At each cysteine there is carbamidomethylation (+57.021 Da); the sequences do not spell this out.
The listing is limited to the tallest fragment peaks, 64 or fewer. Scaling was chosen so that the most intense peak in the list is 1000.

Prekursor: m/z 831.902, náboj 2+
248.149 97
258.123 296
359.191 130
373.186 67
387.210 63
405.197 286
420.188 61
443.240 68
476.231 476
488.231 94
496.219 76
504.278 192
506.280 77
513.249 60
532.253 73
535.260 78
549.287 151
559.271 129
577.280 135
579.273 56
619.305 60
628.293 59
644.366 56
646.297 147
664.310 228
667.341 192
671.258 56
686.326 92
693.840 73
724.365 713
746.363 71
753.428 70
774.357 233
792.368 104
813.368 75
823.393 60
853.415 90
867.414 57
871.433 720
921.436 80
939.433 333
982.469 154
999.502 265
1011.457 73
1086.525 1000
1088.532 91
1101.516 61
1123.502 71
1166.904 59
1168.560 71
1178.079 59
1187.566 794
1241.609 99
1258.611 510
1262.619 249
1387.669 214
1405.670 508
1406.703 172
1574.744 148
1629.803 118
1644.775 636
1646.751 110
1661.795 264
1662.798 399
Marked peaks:
- y4, 504.278
- y5, 667.341
- y6, 724.365
- y7, 871.433
- y8, 999.502
- y9, 1086.525
- y10, 1187.566
- y11, 1258.611
- y12, 1405.670
- b2, 258.123
- b3, 405.197
- b4, 476.231
- b5, 577.280
- b6, 664.310
- b7, 792.368
- b8, 939.433
- y3-17, 359.191
- y7-18, 853.415
- y8-17, 982.469
- y12-18, 1387.669
- y13-17, 1574.744
- b5-18, 559.271
- b6-18, 646.297
- b7-18, 774.357
- b8-18, 921.436
- a5, 549.287
- p-17^2+, 823.393
- p, 1662.798
- int YQQ, 420.188
- int QFGY, 496.219
Best candidate: AWFATSQFGYQQTK
Match confidence: firm, 99%
Lower-ranked matches: n/a
PTMs: none | Calculated mass: 1661.7838 Da | Explained intensity: 71% | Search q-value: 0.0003 | Residues the ladder does not order: A1-W2, Q11-K14

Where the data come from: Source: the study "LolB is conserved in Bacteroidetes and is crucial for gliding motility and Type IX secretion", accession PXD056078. Sample origin: Flavobacterium johnsoniae. Enzymatic digestion was performed using trypsin. Instrument: timsTOF Pro.